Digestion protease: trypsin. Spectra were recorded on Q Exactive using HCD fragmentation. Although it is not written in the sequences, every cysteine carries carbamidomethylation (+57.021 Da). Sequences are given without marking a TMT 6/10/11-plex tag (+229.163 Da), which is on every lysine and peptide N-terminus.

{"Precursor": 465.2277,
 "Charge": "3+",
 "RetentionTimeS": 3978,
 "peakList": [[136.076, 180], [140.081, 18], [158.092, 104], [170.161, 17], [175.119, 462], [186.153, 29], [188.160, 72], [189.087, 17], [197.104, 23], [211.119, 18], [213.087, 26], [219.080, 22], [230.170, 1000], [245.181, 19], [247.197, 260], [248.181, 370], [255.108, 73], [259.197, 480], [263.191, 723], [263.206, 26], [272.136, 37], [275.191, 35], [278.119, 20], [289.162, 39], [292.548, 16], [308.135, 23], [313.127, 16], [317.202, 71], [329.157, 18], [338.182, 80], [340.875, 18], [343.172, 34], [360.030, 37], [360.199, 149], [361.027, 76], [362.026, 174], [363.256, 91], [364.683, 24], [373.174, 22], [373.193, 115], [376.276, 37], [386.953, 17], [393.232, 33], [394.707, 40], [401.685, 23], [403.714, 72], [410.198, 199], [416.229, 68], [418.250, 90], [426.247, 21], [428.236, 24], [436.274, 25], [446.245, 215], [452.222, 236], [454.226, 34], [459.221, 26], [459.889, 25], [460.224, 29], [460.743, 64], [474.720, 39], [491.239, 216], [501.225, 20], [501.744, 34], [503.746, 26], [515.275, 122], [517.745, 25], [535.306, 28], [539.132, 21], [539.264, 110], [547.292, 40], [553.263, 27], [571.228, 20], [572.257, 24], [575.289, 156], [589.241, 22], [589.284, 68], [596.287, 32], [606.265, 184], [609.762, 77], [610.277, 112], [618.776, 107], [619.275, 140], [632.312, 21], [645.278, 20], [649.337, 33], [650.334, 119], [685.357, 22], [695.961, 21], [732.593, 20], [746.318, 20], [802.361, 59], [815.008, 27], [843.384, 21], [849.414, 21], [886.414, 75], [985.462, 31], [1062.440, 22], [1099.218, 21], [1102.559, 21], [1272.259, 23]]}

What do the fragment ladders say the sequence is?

Neutral mass 1392.661 Da (precursor m/z 465.2277, 3+).

y series, reading in from the C-terminus, initial value water plus a proton (19.018):
y1 175.119: +156.101 = R
y2 289.162: +114.043 = N
y3 360.199: +71.037 = A
y4 491.239: +131.040 = M
y5 606.265: +115.026 = D
Whole peptide (MH+) minus the last y ion: 787.40 = a stretch that the mass alone does not identify

b-ion series, N-terminus onward, starting at 1.007 (a proton):
b1 317.202: +316.195 = S with the terminal +229.16
b2 446.245: +129.043 = E
b3 575.289: +129.044 = E
b4 632.312: +57.023 = G

The complement of y 606.265 lies 156.10 from b 632.312: R

The assignment is SEEGRDMANR, and calculation gives its mass as 1392.662 Da.

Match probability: 0.99
Fragment annotation:
y1-NH3: 158.09
y1: 175.12
intact tag: 230.17
y2-NH3: 272.14
y2: 289.16
b1: 317.20
GRD internal: 329.16
y3-NH3: 343.17
y3: 360.20
y6-NH3²⁺: 373.17
b5²⁺: 394.71
y7-NH3²⁺: 401.69
y7²⁺: 410.20
a2: 418.25
b2-H2O: 428.24
b2: 446.25
b6²⁺: 452.22
prec-H2O³⁺: 459.22
y8²⁺: 474.72
y4: 491.24
b7²⁺: 517.75
a3: 547.29
b8²⁺: 553.26
b3: 575.29
y5-NH3: 589.24
y5: 606.27
b9²⁺: 610.28
b4: 632.31
y7-NH3: 802.36
b6-NH3: 886.41